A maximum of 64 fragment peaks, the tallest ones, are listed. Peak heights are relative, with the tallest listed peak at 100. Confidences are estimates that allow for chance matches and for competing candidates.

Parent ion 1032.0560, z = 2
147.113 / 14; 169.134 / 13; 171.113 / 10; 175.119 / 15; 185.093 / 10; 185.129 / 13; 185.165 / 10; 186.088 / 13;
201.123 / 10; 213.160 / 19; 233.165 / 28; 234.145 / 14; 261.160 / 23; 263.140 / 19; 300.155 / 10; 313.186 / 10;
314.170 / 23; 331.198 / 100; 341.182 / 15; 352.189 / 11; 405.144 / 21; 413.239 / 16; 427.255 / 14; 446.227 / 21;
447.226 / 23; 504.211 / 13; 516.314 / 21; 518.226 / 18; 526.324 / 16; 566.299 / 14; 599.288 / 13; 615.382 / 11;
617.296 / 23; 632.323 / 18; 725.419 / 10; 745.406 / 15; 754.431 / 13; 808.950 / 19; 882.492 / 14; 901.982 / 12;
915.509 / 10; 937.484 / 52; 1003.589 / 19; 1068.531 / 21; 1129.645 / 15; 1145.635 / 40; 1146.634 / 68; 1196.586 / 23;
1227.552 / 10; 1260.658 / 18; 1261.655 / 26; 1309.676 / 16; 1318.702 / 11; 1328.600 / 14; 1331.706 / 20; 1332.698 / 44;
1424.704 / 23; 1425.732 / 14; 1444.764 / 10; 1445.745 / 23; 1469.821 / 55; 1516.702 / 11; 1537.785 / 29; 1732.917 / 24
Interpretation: FLADFPDKTLAVLSVDPSK
Assignment confidence: near certain, 99%
Modified residues: none | Theoretical neutral mass: 2062.0987 Da | Error: -0.6 ppm | Share of listed intensity explained: 35% | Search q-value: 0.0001 | Protein match: Fused isobutyryl-CoA mutase (icmF, Q1DA41) | Precursor neutral mass: 2062.097 Da | Stretches of unproven order: F1-L2, A3-D4, P6-K8, T9-L10, A11-V12, S14-V15
Labelled peaks:
- 331.198: y(3)
- 1469.821: y(14)
- 233.165: a(2)
- 1732.917: b(16)
- 261.160: b(2)
- 447.226: b(4)
- 314.170: y(3)-NH3
- 446.227: y(4)
- 808.950: y(15)^2
- 632.323: y(6)
- 745.406: y(7)
- 1129.645: y(11)
- 341.182: internal PDK
- 147.113: y(1)
- 234.145: y(2)
- 901.982: y(17)^2
- 1318.702: b(12)
- 915.509: y(9)
- 300.155: internal LAD
- 313.186: y(3)-H2O

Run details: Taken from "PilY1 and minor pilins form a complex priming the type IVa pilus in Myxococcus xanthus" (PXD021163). Species sampled: Myxococcus xanthus DK 1622. Sample conditions: strain: DK1622 derivative. The enzyme used for digestion was trypsin. The experiment used Q Exactive as its mass spectrometer.